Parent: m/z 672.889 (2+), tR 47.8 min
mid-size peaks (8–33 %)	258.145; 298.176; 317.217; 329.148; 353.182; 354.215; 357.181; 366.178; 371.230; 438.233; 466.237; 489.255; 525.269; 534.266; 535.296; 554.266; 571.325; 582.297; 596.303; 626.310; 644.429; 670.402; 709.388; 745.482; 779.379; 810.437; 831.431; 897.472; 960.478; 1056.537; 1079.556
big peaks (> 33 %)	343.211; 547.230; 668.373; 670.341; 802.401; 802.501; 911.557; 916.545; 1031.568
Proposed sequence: LSIDNGTLTIVAK [almost certain]
Formula: C59H105N15O20
Calculated monoisotopic mass: 1343.7660 Da
Share of listed intensity explained: 26%
Bond coverage: 6 of 12
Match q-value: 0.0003
Neutral mass: 1343.763 Da
Order taken from the database: L1-I3, L8-I10, V11-K13
What each peak is: 317.217 = y3 | 525.269 = b5-H2O | 644.429 = y6 | 745.482 = y7 | 802.501 = y8 | 897.472 = b9-H2O | 916.545 = y9 | 1031.568 = y10

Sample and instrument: The sample was obtained from Arabidopsis thaliana. Sample conditions: extract: IgG bead affinity purification, in-gel tryptic digest. Protein cleavage by trypsin. Analysis was carried out on maXis.